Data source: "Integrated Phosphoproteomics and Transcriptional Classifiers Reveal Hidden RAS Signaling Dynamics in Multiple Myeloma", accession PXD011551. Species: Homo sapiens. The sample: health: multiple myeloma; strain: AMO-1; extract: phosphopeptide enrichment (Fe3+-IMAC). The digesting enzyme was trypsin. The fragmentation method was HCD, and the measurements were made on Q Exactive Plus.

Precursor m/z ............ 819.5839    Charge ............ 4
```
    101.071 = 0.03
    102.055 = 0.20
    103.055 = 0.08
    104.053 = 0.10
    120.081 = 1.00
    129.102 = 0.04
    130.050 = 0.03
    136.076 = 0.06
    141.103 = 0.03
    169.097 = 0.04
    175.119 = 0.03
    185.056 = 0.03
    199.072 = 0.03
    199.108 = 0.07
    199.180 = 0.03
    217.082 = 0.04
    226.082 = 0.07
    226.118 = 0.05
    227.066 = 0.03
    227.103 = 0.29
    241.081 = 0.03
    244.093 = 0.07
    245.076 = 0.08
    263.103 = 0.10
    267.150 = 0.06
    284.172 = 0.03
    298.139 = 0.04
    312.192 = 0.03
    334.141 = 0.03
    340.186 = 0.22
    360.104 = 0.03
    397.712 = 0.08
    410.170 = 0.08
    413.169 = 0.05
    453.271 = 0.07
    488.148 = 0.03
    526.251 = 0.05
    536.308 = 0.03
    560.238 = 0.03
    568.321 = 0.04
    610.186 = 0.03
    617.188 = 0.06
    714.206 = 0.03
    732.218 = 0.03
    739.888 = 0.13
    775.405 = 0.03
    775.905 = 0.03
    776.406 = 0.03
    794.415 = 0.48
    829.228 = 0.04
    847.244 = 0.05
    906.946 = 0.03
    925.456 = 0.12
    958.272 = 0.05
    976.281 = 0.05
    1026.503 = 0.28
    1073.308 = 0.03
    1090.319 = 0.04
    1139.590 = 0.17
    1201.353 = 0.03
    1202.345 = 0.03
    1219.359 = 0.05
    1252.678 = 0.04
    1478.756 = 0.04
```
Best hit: GDMS[Phospho]DEDDENEFFDAPEIITMPENLGHK - secure
PTMs: phosphorylation on S4; Bonds covered: 9 of 27; Source protein: Oxysterol-binding protein 1 (OSBP, P22059); Location: 348-375; Protein's organism: Homo sapiens
Matched peaks: 120.081 Imm-F, 794.415 y7, 227.103 int. PE, 1026.503 y9, 340.186 int. PEI, 102.055 Imm-E, 1139.590 y10, 739.888 y13++, 925.456 y8, 104.053 Imm-M, 263.103 int. FD, 245.076 int. DE, 410.170 int. FFD, 397.712 y7++, 244.093 int. EN, 226.082 int. EN-H2O, 453.271 int. PEII, 199.108 int. PE-CO, 617.188 b6-H3PO4, 413.169 int. DAPE, 847.244 b8-H3PO4, 976.281 b9-H3PO4, 1219.359 b11-H3PO4, 1252.678 y11, 298.139 int. APE, 217.082 int. DE-CO, 1478.756 y13, 129.102 y1-H2O, 169.097 int. AP, 1090.319 b10-H3PO4, 568.321 y5, 334.141 int. FDA, 776.406 y7-H2O, 284.172 y2, 775.905 y14++ isotope, 488.148 b5-H3PO4, 775.405 y14++, 227.066 int. DE-H2O, 732.218 b7-H3PO4, 360.104 int. DED, 141.103 int. AP-CO